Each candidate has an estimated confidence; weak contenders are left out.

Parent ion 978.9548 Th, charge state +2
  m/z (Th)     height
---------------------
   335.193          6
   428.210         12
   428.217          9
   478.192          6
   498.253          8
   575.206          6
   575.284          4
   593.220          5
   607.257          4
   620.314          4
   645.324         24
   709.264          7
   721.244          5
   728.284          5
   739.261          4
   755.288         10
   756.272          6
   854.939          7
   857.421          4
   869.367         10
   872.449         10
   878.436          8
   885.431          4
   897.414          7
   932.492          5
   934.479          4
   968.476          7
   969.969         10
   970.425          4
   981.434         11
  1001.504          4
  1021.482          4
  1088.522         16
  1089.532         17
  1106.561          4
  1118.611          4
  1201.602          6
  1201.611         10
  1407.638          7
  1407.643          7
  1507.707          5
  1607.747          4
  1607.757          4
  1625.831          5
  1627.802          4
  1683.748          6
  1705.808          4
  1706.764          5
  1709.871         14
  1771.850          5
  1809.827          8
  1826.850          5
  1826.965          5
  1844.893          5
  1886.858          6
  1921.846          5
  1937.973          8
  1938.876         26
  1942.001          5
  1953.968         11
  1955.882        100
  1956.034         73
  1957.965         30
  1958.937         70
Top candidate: FNTDDYISEQVFYTSK
Assignment confidence: confident, 99%
Chemical formula: C89H125N19O31; Monoisotopic mass: 1955.8789 Da; Precursor error: +8.3 ppm; Intensity explained: 21%; Cleavages seen: 10 of 15; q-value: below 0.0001; Measured neutral mass: 1955.895 Da; Order not fixed by the main ion series: N2-D4, Q10-V11, T14-K16
Matched peaks: 335.193 y3 | 498.253 y4 | 645.324 y5 | 872.449 y7 | 1001.504 y8 | 1088.522 y9 | 1201.611 y10 | 1809.827 y15 | 478.192 b4 | 593.220 b5 | 756.272 b6 | 869.367 b7 | 575.206 b5-H2O | 739.261 b6-NH3 | 728.284 a6 | 970.425 prec-NH3++ | 1089.532 y9 isotope

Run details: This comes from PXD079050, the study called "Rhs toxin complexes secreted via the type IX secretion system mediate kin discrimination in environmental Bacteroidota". Biological source: Chryseobacterium nematophagum. The sample: material: culture supernatant (secreted proteins); time: overnight culture; extract: TCA precipitation. Digestion: trypsin. These spectra were measured on timsTOF HT.